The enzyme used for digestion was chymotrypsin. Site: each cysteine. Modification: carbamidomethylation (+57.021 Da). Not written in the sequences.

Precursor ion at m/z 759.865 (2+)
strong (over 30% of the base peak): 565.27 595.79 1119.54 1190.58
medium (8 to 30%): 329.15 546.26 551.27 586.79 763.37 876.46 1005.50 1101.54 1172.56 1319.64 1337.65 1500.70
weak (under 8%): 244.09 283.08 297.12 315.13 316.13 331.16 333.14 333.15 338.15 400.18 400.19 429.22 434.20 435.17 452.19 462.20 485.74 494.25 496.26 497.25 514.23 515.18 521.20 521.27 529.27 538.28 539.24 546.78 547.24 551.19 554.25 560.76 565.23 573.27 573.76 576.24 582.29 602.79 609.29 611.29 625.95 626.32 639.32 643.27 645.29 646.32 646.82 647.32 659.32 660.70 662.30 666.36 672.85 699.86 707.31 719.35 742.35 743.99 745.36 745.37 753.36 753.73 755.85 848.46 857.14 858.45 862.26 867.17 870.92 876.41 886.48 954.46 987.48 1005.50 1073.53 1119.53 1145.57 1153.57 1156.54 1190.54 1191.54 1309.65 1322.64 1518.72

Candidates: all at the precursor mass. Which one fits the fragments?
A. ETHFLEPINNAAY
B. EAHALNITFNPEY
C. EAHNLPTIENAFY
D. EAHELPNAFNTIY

Option C. How many b and y ions does each candidate match? 1 for A, 2 for B, 15 for C and 2 for D.

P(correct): 99%
What each peak is: b_11 1190.58, b_11²⁺ 595.79, b_10 1119.54, b_5 565.27, b_9 1005.50, b_11-H2O 1172.56, b_8 876.46, y_2 329.15, b_11-H2O²⁺ 586.79, b_7 763.37, b_10-H2O 1101.54, b_12 1337.65, b_10-H2O²⁺ 551.27, b_12-H2O 1319.64, b_8-H2O 858.45, b_7-H2O 745.36, b_4 452.19, internal PTIENA 626.32, y_8 954.46, a_12 1309.65, b_3 338.15, y_3 400.19, internal NAF 333.15, a_8 848.46, precursor 1518.72, y_4 514.23, y_5 643.27, internal ENA 315.13, b_9-H2O²⁺ 494.25, internal ENAF 462.20, b_9-H2O 987.48